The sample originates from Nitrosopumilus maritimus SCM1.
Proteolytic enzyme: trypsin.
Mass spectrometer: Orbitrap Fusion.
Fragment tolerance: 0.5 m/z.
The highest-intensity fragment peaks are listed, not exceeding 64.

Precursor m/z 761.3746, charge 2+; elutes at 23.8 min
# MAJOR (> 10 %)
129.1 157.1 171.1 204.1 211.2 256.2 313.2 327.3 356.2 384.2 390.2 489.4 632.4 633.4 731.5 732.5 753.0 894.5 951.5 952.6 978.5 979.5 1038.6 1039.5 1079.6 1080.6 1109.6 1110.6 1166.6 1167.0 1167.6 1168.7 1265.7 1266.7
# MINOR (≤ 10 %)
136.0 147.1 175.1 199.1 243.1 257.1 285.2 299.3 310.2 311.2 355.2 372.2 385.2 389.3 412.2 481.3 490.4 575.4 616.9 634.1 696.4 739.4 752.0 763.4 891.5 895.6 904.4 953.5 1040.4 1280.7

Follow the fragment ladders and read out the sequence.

With m/z 761.3746 and charge 2+, the precursor has a neutral mass of 1520.735 Da.

From a start of water plus a proton (19.018), the y ions read from the C-terminal end:
y1 147.1: +128.1 = K/Q
y2 204.1: +57.0 = G
y3 390.2: +186.1 = W
y4 489.4: +99.2 = V
y 891.5: +402.1 = a stretch of undetermined residues
y 978.5: +87.0 = S
y 1079.6: +101.1 = T
y 1166.6: +87.0 = S
y 1280.7: +114.1 = N
The whole peptide (MH+) lies 241.0 above the last y ion, matching a gap, perhaps K/Q + L/I

b series, reading in from the N-terminus, initial value a proton (1.007):
b2 171.1: +170.1 = a gap, perhaps A + V, or G + L/I
b4 356.2: +185.1 = a gap, perhaps A + N, or G + K/Q

Given the precursor mass, the b ion at 171.1 and the y ion at 1280.7 break bonds that are 70.9 apart: A

Partial sequence: [170.1 Da]ANSTS[402.1 Da]VWG(K/Q).

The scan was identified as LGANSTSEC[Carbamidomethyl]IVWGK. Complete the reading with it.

170.1 = LG (calculated 170.106)
402.1 = EC[Carbamidomethyl]I (calculated 402.157)
The whole peptide comes to 1520.729 Da, against 1520.735 measured.

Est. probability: 99%
Interpreted peaks:
- 129.1: y1-H2O
- 147.1: y1
- 171.1: b2
- 204.1: y2
- 356.2: b4
- 372.2: y3-H2O
- 390.2: y3
- 489.4: y4
- 490.4: y4 M+1
- 891.5: y7
- 978.5: y8
- 979.5: y8 M+1
- 1079.6: y9
- 1080.6: y9 M+1
- 1166.6: y10
- 1280.7: y11